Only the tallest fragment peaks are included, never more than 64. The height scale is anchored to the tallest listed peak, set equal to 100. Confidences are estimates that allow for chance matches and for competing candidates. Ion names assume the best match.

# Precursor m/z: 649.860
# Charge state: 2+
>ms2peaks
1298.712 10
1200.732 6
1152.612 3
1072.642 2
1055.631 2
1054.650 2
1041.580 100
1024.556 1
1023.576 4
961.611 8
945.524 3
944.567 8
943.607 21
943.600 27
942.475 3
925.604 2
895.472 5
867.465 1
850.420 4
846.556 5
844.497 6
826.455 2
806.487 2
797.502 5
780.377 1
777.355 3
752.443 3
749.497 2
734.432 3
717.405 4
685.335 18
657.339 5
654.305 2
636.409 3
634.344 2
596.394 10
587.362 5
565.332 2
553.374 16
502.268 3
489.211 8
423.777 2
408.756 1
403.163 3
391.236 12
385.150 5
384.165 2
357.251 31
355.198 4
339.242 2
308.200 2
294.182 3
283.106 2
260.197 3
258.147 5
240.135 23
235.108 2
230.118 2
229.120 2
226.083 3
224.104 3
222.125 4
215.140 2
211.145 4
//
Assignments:
- int. PL, 211.145
- b2-H2O, 240.135
- b2, 258.147
- y2, 260.197
- int. PVP, 294.182
- int. PPL, 308.200
- y3-H2O, 339.242
- b3, 355.198
- y3, 357.251
- y8-H3PO4++, 423.777
- int. PPLT[Phospho], 489.211
- y5, 553.374
- b5, 565.332
- y6-H3PO4, 636.409
- int. PPLT[Phospho]PV, 685.335
- y7-H3PO4, 749.497
- b8-H3PO4, 844.497
- y8-H3PO4, 846.556
- b8, 942.475
- y9-H3PO4, 943.600
- y9-H2O, 1023.576
- y9-NH3, 1024.556
- y9, 1041.580
- y10-H3PO4, 1072.642
- b10, 1152.612
- prec, 1298.712
Suggested sequence: KEPPLT[Phospho]PVPLK
Conf.: 99%
Next best: none close
Molecular formula: C58H100N13O18P
Intensity explained: 65%
Bonds covered: 7 of 10
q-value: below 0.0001
Observed mass: 1297.705 Da

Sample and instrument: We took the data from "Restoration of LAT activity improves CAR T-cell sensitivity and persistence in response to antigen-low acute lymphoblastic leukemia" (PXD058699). The sample was sourced from Homo sapiens. The sample was digested using trypsin. MS used: Q Exactive HF-X. The peak lists were processed by MaxQuant, which moves fragments of known charge to their 1+ m/z.